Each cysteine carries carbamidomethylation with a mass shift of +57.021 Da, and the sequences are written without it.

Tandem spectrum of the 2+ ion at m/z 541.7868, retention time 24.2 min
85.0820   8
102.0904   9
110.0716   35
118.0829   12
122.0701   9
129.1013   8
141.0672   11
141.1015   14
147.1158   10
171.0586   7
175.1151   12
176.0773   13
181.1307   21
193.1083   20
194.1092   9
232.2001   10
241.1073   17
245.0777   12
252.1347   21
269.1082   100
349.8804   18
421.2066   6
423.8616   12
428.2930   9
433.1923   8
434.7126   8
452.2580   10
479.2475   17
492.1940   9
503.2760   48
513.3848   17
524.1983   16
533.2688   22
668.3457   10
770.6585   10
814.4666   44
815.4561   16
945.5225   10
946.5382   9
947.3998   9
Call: HMPLTPATSK (0.70)
Observed mass: 1081.559 Da
Marked peaks:
85.0820   8 <?>
102.0904   9 <?>
110.0716   35 <imm. H>
118.0829   12 <?>
122.0701   9 <?>
129.1013   8 <y1-H2O>
141.0672   11 <?>
141.1015   14 <?>
147.1158   10 <y1>
171.0586   7 <?>
175.1151   12 <?>
176.0773   13 <?>
181.1307   21 <?>
193.1083   20 <?>
194.1092   9 <?>
232.2001   10 <?>
241.1073   17 <a2>
245.0777   12 <?>
252.1347   21 <?>
269.1082   100 <b2>
349.8804   18 <?>
421.2066   6 <?>
423.8616   12 <?>
428.2930   9 <?>
433.1923   8 <?>
434.7126   8 <?>
452.2580   10 <?>
479.2475   17 <b4>
492.1940   9 <?>
503.2760   48 <y5>
513.3848   17 <?>
524.1983   16 <?>
533.2688   22 <p-NH3 2+>
668.3457   10 <?>
770.6585   10 <?>
814.4666   44 <y8>
815.4561   16 <?>
945.5225   10 <y9>
946.5382   9 <?>
947.3998   9 <?>

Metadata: Taxonomy: Morus alba. Sample conditions: material: suspension culture cells; extract: total protein, phenol extraction, tryptic digest. enzyme=trypsin. The mass spectrometer used was 6550 iFunnel Q-TOF LC/MS, with CID as the fragmentation method.